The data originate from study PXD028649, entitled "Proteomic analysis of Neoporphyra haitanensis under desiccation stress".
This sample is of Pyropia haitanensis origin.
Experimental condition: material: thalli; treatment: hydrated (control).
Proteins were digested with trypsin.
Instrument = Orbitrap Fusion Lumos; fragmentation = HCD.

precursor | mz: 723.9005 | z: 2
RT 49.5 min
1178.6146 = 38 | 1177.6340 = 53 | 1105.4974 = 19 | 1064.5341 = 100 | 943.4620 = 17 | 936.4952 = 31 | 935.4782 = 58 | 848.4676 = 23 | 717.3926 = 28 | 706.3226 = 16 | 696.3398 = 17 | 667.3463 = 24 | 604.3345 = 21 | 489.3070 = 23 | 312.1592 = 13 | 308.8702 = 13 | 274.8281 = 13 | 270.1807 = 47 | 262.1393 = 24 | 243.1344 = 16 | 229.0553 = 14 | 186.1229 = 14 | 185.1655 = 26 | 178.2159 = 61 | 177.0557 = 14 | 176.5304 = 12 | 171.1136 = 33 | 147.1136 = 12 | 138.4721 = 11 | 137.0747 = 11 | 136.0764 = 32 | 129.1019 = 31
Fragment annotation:
147.11 y1
262.14 y2
489.31 y4
604.33 y5
848.47 y7
935.48 y8
1064.53 y9
1177.63 y10
667.35 y12^2+
171.11 b2
270.18 b3
129.10 y1-H2O
243.13 internal IE
Top candidate: IGVIESMLDKVDK (confidence 99%)
Mods: none; Chemical formula: C63H111N15O21S; Calculated mass: 1445.7800 Da; Mass error: +4.5 ppm; Intensity explained: 54%; Precursor neutral mass: 1445.786 Da; Stretches of unproven order: M7-L8, K10-V11